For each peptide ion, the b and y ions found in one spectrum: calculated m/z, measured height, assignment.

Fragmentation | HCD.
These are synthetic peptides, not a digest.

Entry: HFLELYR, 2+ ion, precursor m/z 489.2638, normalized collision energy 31
175.119 13 y1
285.135 59 b2
338.182 3 y2
398.219 5 b3
451.266 12 y3
527.261 5 b4
580.309 20 y4
640.345 5 b5
693.393 100 y5
803.409 2 b6
840.461 83 y6

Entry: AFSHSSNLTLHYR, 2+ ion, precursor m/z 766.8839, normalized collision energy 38
175.119 39 y1
219.113 13 b2
338.182 16 y2
443.204 7 b4
475.241 21 y3
530.236 5 b5
588.325 11 y4
614.315 8 y10++
689.373 27 y5
802.457 13 y6
916.500 21 y7
1003.532 50 y8
1090.564 100 y9
1227.623 10 y10
1314.655 14 y11

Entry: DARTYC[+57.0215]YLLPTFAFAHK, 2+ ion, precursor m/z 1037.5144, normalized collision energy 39
147.113 28 y1
187.071 8 b2
284.172 100 y2
343.172 17 b3
355.209 30 y3
502.277 15 y4
522.234 17 b8++
573.314 12 y5
578.776 8 b9++
767.314 18 b6
918.483 14 y8
930.377 29 b7
1043.462 56 b8
1156.546 75 b9

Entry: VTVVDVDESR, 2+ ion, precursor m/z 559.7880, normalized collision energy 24
175.119 1 y1
201.123 51 b2
262.151 5 y2
300.192 21 b3
391.194 6 y3
399.260 13 b4
410.196 3 y7++
459.730 21 y8++
506.221 19 y4
510.254 10 y9++
514.287 7 b5
605.289 21 y5
613.356 2 b6
720.316 98 y6
728.383 1 b7
819.384 100 y7
857.425 1 b8
918.453 80 y8
1019.500 16 y9

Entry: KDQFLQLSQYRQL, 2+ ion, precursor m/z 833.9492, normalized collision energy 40
132.102 8 y1
244.129 49 b2
260.160 8 y2
372.188 27 b3
416.262 22 y3
519.256 11 b4
579.325 27 y4
632.340 11 b5
707.383 21 y5
794.416 100 y6
907.500 76 y7
1035.558 98 y8
1148.642 67 y9
1295.711 24 y10
1423.769 10 y11
1538.796 10 y12

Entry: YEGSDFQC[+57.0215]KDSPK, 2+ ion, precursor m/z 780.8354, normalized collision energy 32
147.113 19 y1
244.166 66 y2
293.113 71 b2
331.198 53 y3
350.135 18 b3
437.167 2 b4
446.225 20 y4
505.242 14 y8++
552.194 12 b5
562.756 13 y9++
574.320 21 y5
606.272 14 y10++
634.782 100 y11++
699.304 46 y12++
734.350 53 y6
862.409 36 y7
1009.477 50 y8
1124.504 32 y9
1211.536 14 y10
1230.473 16 b10
1268.558 98 y11
1317.505 12 b11
1397.600 12 y12

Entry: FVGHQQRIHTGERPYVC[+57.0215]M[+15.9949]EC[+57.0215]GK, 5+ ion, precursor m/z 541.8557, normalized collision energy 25
204.134 14 y2
247.144 92 b2
364.165 47 y3
368.533 14 b9+++
400.640 30 y6++
402.216 12 b10+++
493.208 49 y4
552.297 52 b9++
602.976 64 b15+++
635.999 100 b16+++
689.343 49 b17+++
697.342 14 b6
712.996 23 y17+++
751.315 21 y12++
755.682 46 y18+++
781.369 13 b19+++
800.274 12 y6
801.839 31 y13++

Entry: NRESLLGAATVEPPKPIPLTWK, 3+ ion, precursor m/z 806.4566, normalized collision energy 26
147.113 17 y1
333.192 13 y2
421.230 7 b8++
434.240 8 y3
456.749 5 b9++
507.272 11 b10++
588.861 100 y10++
621.328 6 b12++
644.377 20 y5
713.394 6 b6
770.416 6 b7
841.453 11 b8
854.513 12 y7
887.497 15 b17++
912.490 22 b9
992.565 10 b19++
1013.537 18 b10
1043.089 14 b20++
1079.661 10 y9
1112.606 12 b11
1176.714 54 y10
1241.648 64 b12
1305.757 9 y11

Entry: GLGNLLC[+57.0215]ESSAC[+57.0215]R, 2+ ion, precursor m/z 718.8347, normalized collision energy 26
171.113 5 b2
175.119 4 y1
228.134 3 b3
335.150 6 y2
342.177 12 b4
406.187 6 y3
435.166 2 y7++
455.261 18 b5
491.708 2 y8++
493.219 10 y4
568.345 10 b6
580.251 22 y5
605.271 3 y10++
633.782 7 y11++
709.293 25 y6
728.376 1 b7
857.419 4 b8
869.324 100 y7
944.451 1 b9
982.408 70 y8
1095.492 14 y9
1209.535 1 y10
1266.557 7 y11